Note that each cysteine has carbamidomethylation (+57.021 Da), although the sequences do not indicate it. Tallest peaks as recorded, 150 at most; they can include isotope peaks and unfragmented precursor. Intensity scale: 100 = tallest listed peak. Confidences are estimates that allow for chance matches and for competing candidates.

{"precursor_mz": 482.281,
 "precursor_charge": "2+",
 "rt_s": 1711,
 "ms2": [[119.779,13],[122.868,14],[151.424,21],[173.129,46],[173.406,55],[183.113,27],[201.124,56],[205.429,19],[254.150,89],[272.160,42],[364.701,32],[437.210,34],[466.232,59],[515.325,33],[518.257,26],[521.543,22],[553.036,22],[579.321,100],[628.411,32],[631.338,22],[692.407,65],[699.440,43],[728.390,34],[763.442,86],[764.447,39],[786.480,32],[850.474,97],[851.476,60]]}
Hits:
1) LSALLTAM[+15.9949]K, very strong, 99%
Elemental formula: C42H78N10O13S
Theoretical neutral mass: 962.5471 Da
Intensity explained: 72%
Bond coverage: 5 of 8
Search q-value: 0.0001
Species: Ferrimicrobium acidiphilum
Precursor neutral mass: 962.547 Da
Order not fixed by the main ion series: T6-K9
Peaks accounted for:
- 466.232: y4
- 579.321: y5 +L
- 692.407: y6 +L
- 763.442: y7 +A
- 850.474: y8 +S
- 201.124: b2 +LS
- 272.160: b3 +A
- 515.325: y5-CH4SO
- 699.440: y7-CH4SO
- 786.480: y8-CH4SO
- 183.113: b2-H2O
- 254.150: b3-H2O
- 173.129: a2
- 764.447: y7 13C
- 851.476: y8 13C

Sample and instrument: Organism of origin: Ferrimicrobium acidiphilum DSM 19497. Sample details: strain: DSM 19497; material: cells. The peptides result from digestion with trypsin. Spectra from Orbitrap Fusion, fragmentation method HCD.